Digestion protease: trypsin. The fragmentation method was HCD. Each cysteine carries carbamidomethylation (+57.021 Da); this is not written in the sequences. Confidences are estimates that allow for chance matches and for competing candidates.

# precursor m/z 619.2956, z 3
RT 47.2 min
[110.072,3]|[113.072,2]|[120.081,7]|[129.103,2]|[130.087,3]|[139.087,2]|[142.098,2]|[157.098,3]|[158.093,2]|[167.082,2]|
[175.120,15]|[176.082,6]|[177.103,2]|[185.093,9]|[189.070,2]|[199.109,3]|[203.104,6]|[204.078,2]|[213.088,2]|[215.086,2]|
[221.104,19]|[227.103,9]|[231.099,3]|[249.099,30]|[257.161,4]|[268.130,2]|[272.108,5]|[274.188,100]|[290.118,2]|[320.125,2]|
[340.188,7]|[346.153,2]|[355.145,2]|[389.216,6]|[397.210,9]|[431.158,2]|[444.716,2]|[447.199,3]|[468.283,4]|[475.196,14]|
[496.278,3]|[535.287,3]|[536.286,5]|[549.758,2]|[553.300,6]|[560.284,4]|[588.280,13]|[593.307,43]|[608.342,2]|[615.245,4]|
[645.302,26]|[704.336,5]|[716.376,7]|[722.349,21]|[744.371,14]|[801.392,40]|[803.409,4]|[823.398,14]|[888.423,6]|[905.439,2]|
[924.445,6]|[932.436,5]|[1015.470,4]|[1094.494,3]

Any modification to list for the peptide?
Yes. To be listed: cyclisation to pyroglutamate on the N-terminus.

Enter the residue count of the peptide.
Number of residues: 17.

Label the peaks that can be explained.
110.072 imm H | 120.081 imm F | 129.103 internal GV-CO | 157.098 internal GV | 158.093 y1-NH3 | 175.120 y1 | 185.093 internal TT-H2O | 189.070 internal GM | 199.109 internal PE-CO | 203.104 internal TT | 213.088 internal TE-H2O | 221.104 a2 | 227.103 internal PE | 231.099 internal TE | 249.099 b2 | 257.161 y2-NH3 | 272.108 internal GMT-H2O | 274.188 y2 | 290.118 internal GMT | 320.125 internal GFD | 340.188 internal PEL | 346.153 b3 | 389.216 y3 | 397.210 internal PELG | 447.199 a4 | 475.196 b4 | 496.278 internal PELGV | 536.286 y4 | 553.300 internal PELGVG | 560.284 a5 | 588.280 b5 | 593.307 y5 | 645.302 b6 | 704.336 y6-H2O | 716.376 a7 | 722.349 y6 | 744.371 b7 | 801.392 b8 | 823.398 y7 | 924.445 y8 | 932.436 b9 | 1015.470 b10-H2O | 1094.494 y10-H2O

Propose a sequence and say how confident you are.
[-17.0265]-QHPELGVGMTTEGFDVR
Reliability: confident, 99%

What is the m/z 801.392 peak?
Peak at m/z 801.392, assigned b8: the first 8 residues (QHPELGVG), charge 1+.

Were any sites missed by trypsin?
None.

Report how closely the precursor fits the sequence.
Compared with the calculated m/z (619.2930), the error amounts to +4.3 ppm.